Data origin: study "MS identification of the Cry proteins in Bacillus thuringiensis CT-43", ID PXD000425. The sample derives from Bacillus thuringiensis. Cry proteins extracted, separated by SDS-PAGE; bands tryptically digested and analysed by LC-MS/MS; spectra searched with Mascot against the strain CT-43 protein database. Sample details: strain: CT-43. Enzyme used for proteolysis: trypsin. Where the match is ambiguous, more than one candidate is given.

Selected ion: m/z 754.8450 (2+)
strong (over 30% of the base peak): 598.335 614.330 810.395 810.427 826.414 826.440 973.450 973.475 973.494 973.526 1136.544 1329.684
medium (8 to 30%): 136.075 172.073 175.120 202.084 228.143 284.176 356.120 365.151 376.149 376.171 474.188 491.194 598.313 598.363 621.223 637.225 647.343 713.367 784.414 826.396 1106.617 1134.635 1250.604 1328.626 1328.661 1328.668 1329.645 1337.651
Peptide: GNSNYFPDYYIR (prob. 0.99)
Elemental formula: C70H93N17O21; Mass error: +1.5 ppm; Share of listed intensity explained: 26%; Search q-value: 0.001; Source protein: Crystaline entomocidal protoxin (Cry2Ab, A0A384R733); Residues: 413-424; Species: Bacillus thuringiensis; Measured neutral mass: 1507.675 Da; Stretches of unproven order: G1-N2, P7-D8, Y9-I11
Ions assigned:
| m/z | ion |
|---|---|
| 136.075 | immonium Y |
| 172.073 | b2+ |
| 175.120 | y1+ |
| 356.120 | b4-NH3+ |
| 614.330 | y4+ |
| 826.414 | y6+ |
| 973.475 | y7+ |
| 1136.544 | y8+ |
| 1250.604 | y9+ |